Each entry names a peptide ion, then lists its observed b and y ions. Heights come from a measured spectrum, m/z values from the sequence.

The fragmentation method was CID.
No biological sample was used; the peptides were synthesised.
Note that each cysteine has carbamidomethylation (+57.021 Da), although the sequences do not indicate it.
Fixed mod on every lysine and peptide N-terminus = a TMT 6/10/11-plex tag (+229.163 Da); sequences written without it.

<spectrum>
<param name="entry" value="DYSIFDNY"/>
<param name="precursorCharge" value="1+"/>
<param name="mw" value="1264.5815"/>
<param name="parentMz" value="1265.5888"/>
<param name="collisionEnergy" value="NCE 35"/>
<mz>508.260 595.292 708.377 855.445 921.399 970.472 1084.515</mz>
<intensity>70 160 230 220 40 999 500</intensity>
<ann>"b(2)" "b(3)" "b(4)" "b(5)" "y(7)" "b(6)" "b(7)"</ann>
</spectrum>

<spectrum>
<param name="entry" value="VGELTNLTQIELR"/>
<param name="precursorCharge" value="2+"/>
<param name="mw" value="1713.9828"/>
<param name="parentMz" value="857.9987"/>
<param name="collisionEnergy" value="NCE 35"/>
<mz>288.203 329.239 386.260 417.246 515.303 530.330 600.851 628.387 658.388 729.434 759.436 843.477 872.520 956.561 986.563 1057.609 1087.611 1185.668 1200.695 1298.752 1329.737 1386.759 1427.794 1540.878</mz>
<intensity>406 312 125 62 937 94 94 406 94 281 343 343 187 406 312 250 593 375 718 343 125 999 874 250</intensity>
<ann>"y(2)" "b(1)" "b(2)" "y(3)" "b(3)" "y(4)" "y(10)^2" "b(4)" "y(5)" "b(5)" "y(6)" "b(6)" "y(7)" "b(7)" "y(8)" "b(8)" "y(9)" "b(9)" "y(10)" "b(10)" "y(11)" "y(12)" "b(11)" "b(12)"</ann>
</spectrum>

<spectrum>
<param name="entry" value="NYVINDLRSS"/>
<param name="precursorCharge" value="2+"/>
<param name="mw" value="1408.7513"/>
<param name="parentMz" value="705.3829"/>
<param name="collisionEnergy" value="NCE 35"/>
<mz>344.213 349.183 462.267 507.276 533.780 577.294 606.345 609.346 652.862 691.337 719.429 804.421 833.472 903.489 948.499 1061.583 1066.553</mz>
<intensity>60 20 959 80 10 30 210 200 60 50 90 40 50 50 999 20 40</intensity>
<ann>"b(1)" "y(3)" "y(4)" "b(2)" "y(9)^2" "y(5)" "b(3)" "b(8)^2" "b(9)^2" "y(6)" "b(4)" "y(7)" "b(5)" "y(8)" "b(6)" "b(7)" "y(9)"</ann>
</spectrum>

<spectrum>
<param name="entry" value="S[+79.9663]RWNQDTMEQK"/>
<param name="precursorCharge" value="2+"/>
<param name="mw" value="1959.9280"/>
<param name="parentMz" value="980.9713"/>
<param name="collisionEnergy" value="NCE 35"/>
<mz>376.276 504.334 548.742 553.270 554.779 633.377 739.349 764.417 782.891 793.337 853.392 865.465 1096.477 1108.551 1222.594 1408.673 1457.608 1564.774 1585.667</mz>
<intensity>120 170 10 20 40 40 40 180 230 50 300 999 200 30 60 80 50 20 30</intensity>
<ann>"y(1)" "y(2)" "b(6)^2" "b(2)" "y(7)^2" "y(3)" "b(3)" "y(4)" "y(10)^2" "b(10)^2" "b(4)" "y(5)" "b(6)" "y(7)" "y(8)" "y(9)" "b(9)" "y(10)" "b(10)"</ann>
</spectrum>

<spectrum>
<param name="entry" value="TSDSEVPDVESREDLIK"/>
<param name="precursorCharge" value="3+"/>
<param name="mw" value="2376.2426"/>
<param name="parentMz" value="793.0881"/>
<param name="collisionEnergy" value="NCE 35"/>
<mz>331.218 376.276 418.250 489.360 501.811 533.277 545.327 602.444 609.848 620.309 659.382 717.471 749.352 765.422 766.375 814.956 830.897 846.513 848.420 879.478 888.410 922.994 944.952 980.507 1001.494 1002.615 1024.023 1060.500 1089.646 1159.568 1288.611 1317.758 1529.837</mz>
<intensity>20 130 10 60 20 310 370 310 10 30 999 100 190 150 50 180 50 60 220 40 470 529 70 30 100 10 110 380 10 30 80 10 20</intensity>
<ann>"b(1)" "y(1)" "b(2)" "y(2)" "y(6)^2" "b(3)" "y(7)^2" "y(3)" "y(8)^2" "b(4)" "y(9)^2" "y(4)" "b(5)" "y(11)^2" "b(12)^2" "y(12)^2" "b(13)^2" "y(5)" "b(6)" "y(13)^2" "b(14)^2" "y(14)^2" "b(15)^2" "y(15)^2" "b(16)^2" "y(6)" "y(16)^2" "b(8)" "y(7)" "b(9)" "b(10)" "y(9)" "y(11)"</ann>
</spectrum>

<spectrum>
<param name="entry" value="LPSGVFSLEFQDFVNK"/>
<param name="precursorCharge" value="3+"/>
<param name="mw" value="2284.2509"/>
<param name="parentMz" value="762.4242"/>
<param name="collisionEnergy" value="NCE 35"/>
<mz>343.254 376.276 426.245 440.307 490.319 527.339 563.808 584.361 589.387 628.330 683.429 684.872 728.388 736.456 801.922 830.497 851.482 879.967 917.529 923.483 972.009 979.541 1030.613 1126.609 1159.656 1255.652 1306.724 1368.736 1434.783 1549.810</mz>
<intensity>348 584 45 34 999 34 90 45 326 90 314 101 135 460 90 168 236 56 79 11 34 79 146 45 168 22 67 56 22 22</intensity>
<ann>"b(1)" "y(1)" "y(5)^2" "b(2)" "y(2)" "b(3)" "y(7)^2" "b(4)" "y(3)" "y(8)^2" "b(5)" "y(9)^2" "y(10)^2" "y(4)" "y(11)^2" "b(6)" "y(5)" "y(13)^2" "b(7)" "y(14)^2" "y(15)^2" "y(6)" "b(8)" "y(7)" "b(9)" "y(8)" "b(10)" "y(9)" "b(11)" "b(12)"</ann>
</spectrum>

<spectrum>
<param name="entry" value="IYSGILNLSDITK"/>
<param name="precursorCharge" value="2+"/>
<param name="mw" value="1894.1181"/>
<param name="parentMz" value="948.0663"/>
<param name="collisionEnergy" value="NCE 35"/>
<mz>343.254 376.276 477.323 506.318 590.407 593.350 650.371 705.434 763.455 776.943 792.466 876.539 905.551 990.582 1019.593 1103.666 1132.677 1190.698 1245.762 1302.783 1305.725 1389.815 1418.809 1519.857 1552.878</mz>
<intensity>260 240 290 280 949 220 330 160 639 10 509 509 300 400 579 380 689 140 110 300 999 400 220 170 599</intensity>
<ann>"b(1)" "y(1)" "y(2)" "b(2)" "y(3)" "b(3)" "b(4)" "y(4)" "b(5)" "y(12)^2" "y(5)" "b(6)" "y(6)" "b(7)" "y(7)" "b(8)" "y(8)" "b(9)" "y(9)" "y(10)" "b(10)" "y(11)" "b(11)" "b(12)" "y(12)"</ann>
</spectrum>

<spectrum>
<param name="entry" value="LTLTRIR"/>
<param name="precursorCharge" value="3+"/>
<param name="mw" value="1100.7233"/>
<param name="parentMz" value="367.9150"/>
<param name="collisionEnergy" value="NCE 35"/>
<mz>175.119 273.180 288.203 329.722 343.254 380.245 407.771 444.304 464.313 545.352 557.386 658.436 759.484</mz>
<intensity>270 40 220 70 110 130 999 579 230 40 220 50 10</intensity>
<ann>"y(1)" "y(4)^2" "y(2)" "y(5)^2" "b(1)" "y(6)^2" "b(5)^2" "y(3)" "b(6)^2" "y(4)" "b(3)" "y(5)" "y(6)"</ann>
</spectrum>